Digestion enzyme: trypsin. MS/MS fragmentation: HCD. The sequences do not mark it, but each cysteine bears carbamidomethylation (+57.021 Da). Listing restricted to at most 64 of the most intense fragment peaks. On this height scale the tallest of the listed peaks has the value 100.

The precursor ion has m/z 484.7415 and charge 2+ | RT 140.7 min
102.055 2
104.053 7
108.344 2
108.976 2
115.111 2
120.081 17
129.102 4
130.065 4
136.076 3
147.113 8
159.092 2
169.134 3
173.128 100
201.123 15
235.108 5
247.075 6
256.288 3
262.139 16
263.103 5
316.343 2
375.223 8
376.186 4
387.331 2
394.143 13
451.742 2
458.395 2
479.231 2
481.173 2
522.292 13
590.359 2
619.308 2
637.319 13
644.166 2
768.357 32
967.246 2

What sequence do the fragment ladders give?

At charge 2+, a precursor m/z of 484.7415 gives a neutral mass of 967.468 Da.

y-ion series, C-terminus onward, starting at 19.018 (water plus a proton):
y1 147.113: +128.095 = K
y2 262.139: +115.026 = D
y3 375.223: +113.084 = L/I
y4 522.292: +147.069 = F
y5 637.319: +115.027 = D
y6 768.357: +131.038 = M
Last y ion to MH+: 200.12 = a mass that would fit L/I + S, or T + V

That gives [gap 200.12]MDFLDK; these steps do not settle the rest. Leu and Ile weigh the same, so both are written L.

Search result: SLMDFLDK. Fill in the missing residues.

Gap 200.12 -> SL (200.116)
Calculated mass 967.468 Da; observed 967.468 Da.

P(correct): 0.99
Peak annotations: 147.11: y1 +K | 262.14: y2 +D | 375.22: y3 +L | 522.29: y4 +F | 637.32: y5 +D | 768.36: y6 +M | 201.12: b2 +SL | 129.10: y1-H2O | 619.31: y5-H2O | 173.13: a2 | 235.11: internal-DF-CO | 247.08: internal-MD | 263.10: internal-DF | 376.19: internal-DFL | 394.14: internal-MDF | 104.05: imm(M) | 120.08: imm(F)